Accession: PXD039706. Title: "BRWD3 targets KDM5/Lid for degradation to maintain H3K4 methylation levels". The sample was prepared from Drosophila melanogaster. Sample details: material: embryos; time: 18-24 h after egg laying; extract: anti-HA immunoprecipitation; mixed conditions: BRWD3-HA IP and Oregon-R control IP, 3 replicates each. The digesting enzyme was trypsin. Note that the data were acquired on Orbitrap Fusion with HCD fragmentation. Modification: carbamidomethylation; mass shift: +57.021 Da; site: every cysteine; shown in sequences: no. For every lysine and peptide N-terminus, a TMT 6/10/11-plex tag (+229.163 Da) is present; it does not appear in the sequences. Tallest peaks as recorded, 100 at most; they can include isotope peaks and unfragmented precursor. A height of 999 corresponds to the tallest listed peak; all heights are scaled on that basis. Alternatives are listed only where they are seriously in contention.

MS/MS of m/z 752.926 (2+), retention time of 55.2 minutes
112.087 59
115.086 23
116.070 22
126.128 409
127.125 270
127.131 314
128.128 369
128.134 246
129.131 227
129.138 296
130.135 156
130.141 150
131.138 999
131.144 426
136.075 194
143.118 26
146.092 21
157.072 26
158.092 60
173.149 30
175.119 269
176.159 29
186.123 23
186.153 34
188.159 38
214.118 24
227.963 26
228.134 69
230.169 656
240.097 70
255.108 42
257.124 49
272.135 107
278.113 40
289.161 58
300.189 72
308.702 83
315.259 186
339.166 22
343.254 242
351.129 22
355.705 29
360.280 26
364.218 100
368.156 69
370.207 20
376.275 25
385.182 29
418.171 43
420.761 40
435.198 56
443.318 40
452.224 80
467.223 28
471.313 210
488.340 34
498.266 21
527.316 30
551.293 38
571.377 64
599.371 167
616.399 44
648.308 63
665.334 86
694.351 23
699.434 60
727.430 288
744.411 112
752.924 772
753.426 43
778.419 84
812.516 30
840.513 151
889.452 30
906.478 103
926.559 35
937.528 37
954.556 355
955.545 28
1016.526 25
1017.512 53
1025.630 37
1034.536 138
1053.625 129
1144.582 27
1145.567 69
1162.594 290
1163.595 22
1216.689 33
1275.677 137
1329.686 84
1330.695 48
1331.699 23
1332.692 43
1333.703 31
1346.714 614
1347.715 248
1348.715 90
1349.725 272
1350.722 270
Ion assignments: 175.119 [y1 +R] | 289.161 [y2 +N] | 452.224 [y3 +Y] | 551.293 [y4 +V] | 665.334 [y5 +N] | 778.419 [y6 +L] | 906.478 [y7 +Q] | 1034.536 [y8 +Q] | 1162.594 [y9 +Q] | 343.254 [b1 +L] | 471.313 [b2 +Q] | 599.371 [b3 +Q] | 727.430 [b4 +Q] | 840.513 [b5 +L] | 954.556 [b6 +N] | 1053.625 [b7 +V] | 1216.689 [b8 +Y] | 158.092 [y1-NH3] | 272.135 [y2-NH3] | 435.198 [y3-NH3] | 648.308 [y5-NH3] | 889.452 [y7-NH3] | 1017.512 [y8-NH3] | 1145.567 [y9-NH3] | 937.528 [b6-NH3] | 315.259 [a1] | 443.318 [a2] | 571.377 [a3] | 699.434 [a4] | 812.516 [a5] | 926.559 [a6] | 1025.630 [a7] | 744.411 [p-NH3^2+] | 752.924 [p^2+] | 186.123 [int(NV-CO)] | 214.118 [int(NV)] | 228.134 [int(LN)] | 257.124 [int(QQ)] | 278.113 [int(YN)] | 370.207 [int(QQL)] | 385.182 [int(QQQ)] | 498.266 [int(QQQL)] | 112.087 [immonium R-NH3] | 136.075 [immonium Y] | 230.169 [whole tag] | 126.128 [reporter] | 127.125 [reporter] | 127.131 [reporter] | 128.128 [reporter] | 128.134 [reporter] | 129.131 [reporter] | 129.138 [reporter] | 130.135 [reporter] | 130.141 [reporter] | 131.138 [reporter] | 131.144 [reporter] | 753.426 [p^2+ M+1] | 1163.595 [y9 M+1]
Possible peptides:
1. LQQQLNVYNR | confident
Modifications: only the fixed ones
Formula: C63[13C]4H110N19[15N]O19
Bonds covered: 9 of 9
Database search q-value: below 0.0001
Protein's organism: Drosophila melanogaster
Precursor neutral mass: 1503.837 Da